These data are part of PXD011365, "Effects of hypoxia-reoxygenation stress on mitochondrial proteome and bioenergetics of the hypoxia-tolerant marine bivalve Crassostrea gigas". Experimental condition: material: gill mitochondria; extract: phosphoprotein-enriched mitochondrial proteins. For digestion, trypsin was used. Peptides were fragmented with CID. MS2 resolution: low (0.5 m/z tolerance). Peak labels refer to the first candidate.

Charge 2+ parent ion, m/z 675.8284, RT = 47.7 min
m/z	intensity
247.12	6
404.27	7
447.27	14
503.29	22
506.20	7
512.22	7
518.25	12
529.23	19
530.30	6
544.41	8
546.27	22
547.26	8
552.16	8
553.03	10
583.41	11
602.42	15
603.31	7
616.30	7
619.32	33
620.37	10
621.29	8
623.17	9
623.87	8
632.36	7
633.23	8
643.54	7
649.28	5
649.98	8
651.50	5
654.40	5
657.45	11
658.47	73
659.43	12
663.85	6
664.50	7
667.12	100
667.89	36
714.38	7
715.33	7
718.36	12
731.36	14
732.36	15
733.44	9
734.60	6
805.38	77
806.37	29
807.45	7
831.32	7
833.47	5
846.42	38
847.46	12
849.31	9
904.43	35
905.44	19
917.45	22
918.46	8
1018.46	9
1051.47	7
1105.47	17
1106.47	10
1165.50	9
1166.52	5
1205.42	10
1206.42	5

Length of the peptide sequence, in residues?
12 residues in total.

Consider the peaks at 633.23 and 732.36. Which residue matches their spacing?
Measured gap 99.13 versus residue mass 99.07: a match to valine (V).

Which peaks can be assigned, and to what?
404.27 → y3 +C(cam)PK
518.25 → y4 +N
619.32 → y5 +T
718.36 → y6 +V
805.38 → y7 +S
904.43 → y8 +V
1051.47 → y9 +F
1165.50 → y10 +N
583.41 → y10++
447.27 → b4
546.27 → b5 +V
633.23 → b6 +S
732.36 → b7 +V
833.47 → b8 +T
529.23 → b5-NH3
616.30 → b6-NH3
714.38 → b7-H2O
667.12 → precursor-H2O++
530.30 → b5-NH3 M+1
547.26 → b5 M+1
620.37 → y5 M+1
733.44 → b7 M+1
806.37 → y7 M+1
905.44 → y8 M+1
1166.52 → y10 M+1

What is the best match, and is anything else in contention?
GQNFVSVTNC(cam)PK
P(correct): 0.99
Alternative assignments: none in contention

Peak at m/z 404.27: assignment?
Identity of m/z 404.27: y3 - the last 3 residues (CPK), charge 1+.

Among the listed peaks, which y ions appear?
y3, y4, y5, y6, y7, y8, y9 and y10.

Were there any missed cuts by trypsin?
Missed sites: 0.

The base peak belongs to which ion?
The peak at m/z 667.12 comes from precursor-H2O++, that is, the whole peptide after loss of water.